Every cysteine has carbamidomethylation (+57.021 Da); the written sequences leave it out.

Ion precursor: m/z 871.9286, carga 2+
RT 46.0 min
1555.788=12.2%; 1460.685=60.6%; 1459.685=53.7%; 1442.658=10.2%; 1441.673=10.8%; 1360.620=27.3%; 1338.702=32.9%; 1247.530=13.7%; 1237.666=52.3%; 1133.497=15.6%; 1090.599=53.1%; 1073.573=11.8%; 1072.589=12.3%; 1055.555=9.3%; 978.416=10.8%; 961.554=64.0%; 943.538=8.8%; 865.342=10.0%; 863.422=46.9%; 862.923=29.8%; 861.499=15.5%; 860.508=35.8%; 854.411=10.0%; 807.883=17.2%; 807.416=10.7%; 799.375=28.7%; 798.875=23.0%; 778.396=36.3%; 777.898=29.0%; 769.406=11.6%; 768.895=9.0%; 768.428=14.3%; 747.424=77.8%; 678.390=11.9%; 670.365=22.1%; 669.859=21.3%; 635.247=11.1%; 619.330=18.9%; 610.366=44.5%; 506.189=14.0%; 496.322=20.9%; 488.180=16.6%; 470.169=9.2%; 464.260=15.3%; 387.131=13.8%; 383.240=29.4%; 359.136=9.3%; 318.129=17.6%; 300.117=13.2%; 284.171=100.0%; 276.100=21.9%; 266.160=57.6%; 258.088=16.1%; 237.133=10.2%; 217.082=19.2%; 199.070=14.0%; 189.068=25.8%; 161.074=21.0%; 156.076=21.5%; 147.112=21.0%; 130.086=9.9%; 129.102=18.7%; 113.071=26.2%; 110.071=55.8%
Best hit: GMSETFETLHNLVHK (almost certain)
Modifications: none
Precursor mass error: -1.8 ppm
Bonds covered: 13 of 14
Protein: Protein canopy homolog 3 (CNPY3, Q9BT09)
Location: 125-139
Protein's organism: Homo sapiens
Measured neutral mass: 1741.843 Da
Order taken from the database: G1-M2
Peak assignments:
147.11 → y1
284.17 → y2
383.24 → y3
496.32 → y4
610.37 → y5
747.42 → y6
860.51 → y7
961.55 → y8
1090.60 → y9
1237.67 → y10
619.33 → y10^2
1338.70 → y11
669.86 → y11^2
777.90 → y13^2
189.07 → b2
276.10 → b3
506.19 → b5
1133.50 → b10
1247.53 → b11
1360.62 → b12
1459.69 → b13
798.88 → b14^2
129.10 → y1-H2O
130.09 → y1-NH3
266.16 → y2-H2O
943.54 → y8-H2O
1072.59 → y9-H2O
1073.57 → y9-NH3
768.90 → y13-H2O^2
258.09 → b3-H2O
387.13 → b4-H2O
488.18 → b5-H2O
635.25 → b6-H2O
865.34 → b8-H2O
978.42 → b9-H2O
1441.67 → b13-H2O
1442.66 → b13-NH3
161.07 → a2
862.92 → precursor-H2O^2
863.42 → precursor-NH3^2
199.07 → internal SE-H2O
217.08 → internal SE
237.13 → internal VH
300.12 → internal SET-H2O
318.13 → internal SET
464.26 → internal HNLV
110.07 → Imm-H
670.37 → y11^2 M+1
778.40 → y13^2 M+1
799.38 → b14^2 M+1
1460.69 → b13 M+1

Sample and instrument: organism=Homo sapiens. The proteins had been digested by trypsin. Fragmentation = HCD.